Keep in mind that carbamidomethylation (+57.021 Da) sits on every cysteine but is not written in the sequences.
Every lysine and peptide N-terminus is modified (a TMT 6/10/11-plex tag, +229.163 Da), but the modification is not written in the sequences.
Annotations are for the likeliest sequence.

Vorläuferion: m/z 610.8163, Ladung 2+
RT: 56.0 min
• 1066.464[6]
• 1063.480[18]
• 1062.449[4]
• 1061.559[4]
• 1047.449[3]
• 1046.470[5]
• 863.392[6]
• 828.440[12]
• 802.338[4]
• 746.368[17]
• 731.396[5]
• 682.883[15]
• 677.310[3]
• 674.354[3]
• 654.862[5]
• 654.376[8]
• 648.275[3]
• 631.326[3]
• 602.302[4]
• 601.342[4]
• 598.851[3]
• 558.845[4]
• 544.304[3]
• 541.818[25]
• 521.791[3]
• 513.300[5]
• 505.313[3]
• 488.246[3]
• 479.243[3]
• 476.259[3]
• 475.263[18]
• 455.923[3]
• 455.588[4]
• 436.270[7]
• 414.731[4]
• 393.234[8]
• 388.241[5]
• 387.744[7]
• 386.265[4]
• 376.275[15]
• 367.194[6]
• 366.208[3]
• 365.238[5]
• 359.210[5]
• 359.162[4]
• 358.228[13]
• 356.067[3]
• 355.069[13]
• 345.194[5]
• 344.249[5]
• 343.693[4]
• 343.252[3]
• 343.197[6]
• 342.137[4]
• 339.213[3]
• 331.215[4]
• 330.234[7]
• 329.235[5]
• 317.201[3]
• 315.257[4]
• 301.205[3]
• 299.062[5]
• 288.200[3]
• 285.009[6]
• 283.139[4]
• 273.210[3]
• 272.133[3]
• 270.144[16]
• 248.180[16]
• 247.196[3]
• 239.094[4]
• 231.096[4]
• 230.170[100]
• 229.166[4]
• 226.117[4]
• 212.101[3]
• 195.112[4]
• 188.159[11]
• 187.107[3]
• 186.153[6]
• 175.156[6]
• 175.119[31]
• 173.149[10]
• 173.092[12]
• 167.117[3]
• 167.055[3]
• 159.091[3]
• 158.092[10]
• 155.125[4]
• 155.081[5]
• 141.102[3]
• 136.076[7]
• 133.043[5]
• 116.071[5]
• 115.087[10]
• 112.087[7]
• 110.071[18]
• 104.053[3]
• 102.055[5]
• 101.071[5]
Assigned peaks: 175.119 y1 +R, 475.263 y4 +VSN, 677.310 y6 +SD, 863.392 y7 +W, 358.228 b1 +Q, 544.304 b2 +W, 746.368 b4 +SD, 158.092 y1-NH3, 272.133 y2-NH3, 359.162 y3-NH3, 330.234 a1, 602.302 precursor-NH3++, 101.071 imm(Q), 112.087 imm(R-NH3), 159.091 imm(W), 230.170 cleaved tag
Candidate: QWSDVSNR
Probability correct: 0.95
Close rivals: none
Modifications: only the fixed ones | Theoretical neutral mass: 1219.6148 Da | Error: +2.6 ppm | Bonds covered: 4 of 7 | Protein: Lactotransferrin (LTF, O77811) | Location: 366-373 | Organism: Equus caballus | Precursor neutral mass: 1219.618 Da

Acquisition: Species of origin: Equus caballus. Recorded for this sample: material: saliva; mixed conditions: acute abdominal disease and healthy horses with pooled internal standard. Proteolysis: trypsin. Spectra from Q Exactive Plus.